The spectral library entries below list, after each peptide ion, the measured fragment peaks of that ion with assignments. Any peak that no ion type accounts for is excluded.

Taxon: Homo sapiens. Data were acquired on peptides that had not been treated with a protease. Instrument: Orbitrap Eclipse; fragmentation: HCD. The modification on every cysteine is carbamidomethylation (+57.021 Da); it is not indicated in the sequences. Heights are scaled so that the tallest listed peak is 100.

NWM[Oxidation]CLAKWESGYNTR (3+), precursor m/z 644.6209
136.074, 9 = imm. Y;
159.090, 48 = imm. W;
175.119, 6 = y1;
273.134, 49 = a2;
284.103, 8 = b2-NH3;
301.129, 21 = b2;
308.074, 10 = internal M[Oxidation]C;
390.209, 8 = y3;
421.156, 13 = internal M[Oxidation]CL;
448.165, 8 = b3;
570.775, 13 = y9++;
606.294, 11 = y10++;
606.604, 6 = y14+++;
610.285, 53 = y5;
638.951, 11 = prec-NH3+++;
697.327, 100 = y6;
742.852, 35 = y12++;
784.374, 21 = y13-CH4SO++;
792.313, 9 = b6;
808.356, 11 = y7-H2O;
816.366, 65 = y13++;
826.368, 64 = y7;
909.410, 8 = y14++;
1012.443, 69 = y8;
1140.546, 19 = y9;
1211.585, 15 = y10
Confidence: 0.99

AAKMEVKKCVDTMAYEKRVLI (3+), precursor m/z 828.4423
136.074, 20 = imm. Y;
271.175, 17 = b3;
402.215, 38 = b4;
500.356, 15 = y4;
531.264, 21 = b5;
628.447, 53 = y5;
630.320, 27 = b6;
757.493, 31 = y6;
781.082, 29 = y19+++;
782.383, 28 = b14++;
799.407, 17 = y13++;
822.421, 19 = prec-H2O+++;
863.441, 26 = y14++;
863.938, 31 = y14++ isotope;
920.550, 70 = y7;
927.503, 33 = y15++;
977.028, 23 = y16++;
991.584, 100 = y8;
1041.541, 43 = y17++;
1107.066, 36 = y18++;
1107.575, 65 = y18++ isotope;
1122.628, 45 = y9;
1223.669, 51 = y10;
1338.706, 36 = y11;
1437.770, 20 = y12;
1597.767, 26 = y13
Confidence: 0.99

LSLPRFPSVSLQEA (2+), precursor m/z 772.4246
173.127, 42 = a2;
201.085, 60 = y2-H2O;
201.123, 38 = b2;
219.096, 9 = y2;
240.098, 11 = internal QE-H2O;
242.148, 19 = internal LQ;
258.107, 27 = internal QE;
296.196, 28 = b3-H2O;
329.147, 45 = y3-H2O;
347.156, 24 = y3;
371.194, 11 = internal LQE;
458.223, 8 = internal SLQE;
533.806, 21 = b10-H2O++;
542.811, 13 = b10++;
567.355, 21 = b5;
663.376, 10 = b12++;
684.384, 9 = internal PRFPSV;
714.427, 25 = b6;
719.399, 9 = b13-NH3++;
727.906, 14 = b13++;
830.425, 7 = y8;
870.515, 8 = a8;
880.504, 8 = b8-H2O;
898.513, 20 = b8;
969.582, 46 = a9;
997.581, 82 = b9;
1056.613, 25 = a10;
1066.598, 48 = b10-H2O;
1084.613, 82 = b10;
1169.704, 77 = a11;
1197.693, 100 = b11;
1212.641, 9 = y11-H2O;
1213.599, 9 = y11-NH3;
1230.640, 44 = y11;
1297.752, 24 = a12;
1325.752, 39 = b12
Confidence: 0.99